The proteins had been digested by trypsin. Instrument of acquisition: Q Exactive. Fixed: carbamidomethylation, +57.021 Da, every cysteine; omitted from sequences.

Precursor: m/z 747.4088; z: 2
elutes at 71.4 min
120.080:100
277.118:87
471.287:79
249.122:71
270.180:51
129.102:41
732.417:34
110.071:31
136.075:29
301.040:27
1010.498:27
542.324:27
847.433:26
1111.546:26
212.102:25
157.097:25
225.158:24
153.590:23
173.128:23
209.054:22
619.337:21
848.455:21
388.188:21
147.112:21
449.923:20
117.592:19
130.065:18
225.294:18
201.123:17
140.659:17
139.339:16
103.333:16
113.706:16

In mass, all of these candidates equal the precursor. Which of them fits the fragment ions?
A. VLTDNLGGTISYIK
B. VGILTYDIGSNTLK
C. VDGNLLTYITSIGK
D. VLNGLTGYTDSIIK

The peptide is VGILTYDIGSNTLK (B).

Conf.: 99%
Annotation:
mz,ion
129.102,a2
136.075,immonium Y
147.112,y1
157.097,b2
270.180,b3
619.337,y6
732.417,y7
847.433,y8
1010.498,y9
1111.546,y10